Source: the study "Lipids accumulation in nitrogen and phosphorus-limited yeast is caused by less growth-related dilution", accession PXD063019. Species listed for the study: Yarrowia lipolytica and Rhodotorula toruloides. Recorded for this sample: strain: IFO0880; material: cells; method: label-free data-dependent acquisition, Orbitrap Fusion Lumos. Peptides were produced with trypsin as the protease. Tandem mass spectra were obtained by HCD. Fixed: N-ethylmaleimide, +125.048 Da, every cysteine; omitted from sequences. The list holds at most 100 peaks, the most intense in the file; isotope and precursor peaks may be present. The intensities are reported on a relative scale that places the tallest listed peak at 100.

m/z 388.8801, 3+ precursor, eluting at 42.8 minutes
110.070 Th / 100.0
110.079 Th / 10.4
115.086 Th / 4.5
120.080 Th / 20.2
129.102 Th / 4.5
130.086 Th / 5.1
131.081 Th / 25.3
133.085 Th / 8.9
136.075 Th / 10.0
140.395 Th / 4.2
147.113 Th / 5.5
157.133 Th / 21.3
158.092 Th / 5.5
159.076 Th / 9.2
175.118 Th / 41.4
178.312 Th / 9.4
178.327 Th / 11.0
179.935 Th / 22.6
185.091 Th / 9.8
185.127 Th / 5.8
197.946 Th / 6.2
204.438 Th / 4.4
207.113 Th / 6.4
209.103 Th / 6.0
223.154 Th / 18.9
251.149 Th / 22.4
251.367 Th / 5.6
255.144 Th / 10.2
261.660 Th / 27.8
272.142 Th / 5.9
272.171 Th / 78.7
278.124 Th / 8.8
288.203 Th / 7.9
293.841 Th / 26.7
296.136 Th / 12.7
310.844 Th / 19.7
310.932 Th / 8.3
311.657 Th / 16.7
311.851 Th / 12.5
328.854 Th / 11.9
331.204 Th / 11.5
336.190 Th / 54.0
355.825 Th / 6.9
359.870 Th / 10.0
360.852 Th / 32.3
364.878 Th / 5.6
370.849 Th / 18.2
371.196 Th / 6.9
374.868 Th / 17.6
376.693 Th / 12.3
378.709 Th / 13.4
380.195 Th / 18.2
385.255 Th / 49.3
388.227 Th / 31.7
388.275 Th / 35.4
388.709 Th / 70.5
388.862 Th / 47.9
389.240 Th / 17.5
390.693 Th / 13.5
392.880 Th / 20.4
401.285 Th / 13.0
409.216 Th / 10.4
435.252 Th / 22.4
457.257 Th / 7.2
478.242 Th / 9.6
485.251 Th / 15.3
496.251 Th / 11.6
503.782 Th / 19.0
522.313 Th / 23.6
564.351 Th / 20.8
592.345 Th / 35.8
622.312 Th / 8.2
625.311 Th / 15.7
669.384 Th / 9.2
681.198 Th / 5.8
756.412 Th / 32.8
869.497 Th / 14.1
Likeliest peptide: SAHLSFHIPR
Confidence: 99%
Chemical formula: C53H81N17O13
Theoretical neutral mass: 1163.6200 Da
Intensity explained: 50%
Observed mass: 1163.618 Da
Annotated peaks: 110.070 is imm H, 272.171 is y2, 336.190 is y8 3+, 385.255 is y3, 175.118 is y1, 756.412 is y6, 261.660 is y4 2+, 131.081 is a2, 522.313 is y4, 251.149 is int(HL), 435.252 is y7 2+, 120.080 is imm F, 503.782 is y8 2+, 223.154 is int(HL-CO), 625.311 is b6-H2O, 485.251 is int(HLSF), 869.497 is y7, 390.693 is b7 2+, 378.709 is y6 2+, 296.136 is b3, 496.251 is b5, 409.216 is b4, 255.144 is y2-NH3, 359.870 is y9 3+, 478.242 is b5-H2O, 159.076 is b2, 669.384 is y5, 278.124 is b3-H2O, 209.103 is int(AH), 158.092 is y1-NH3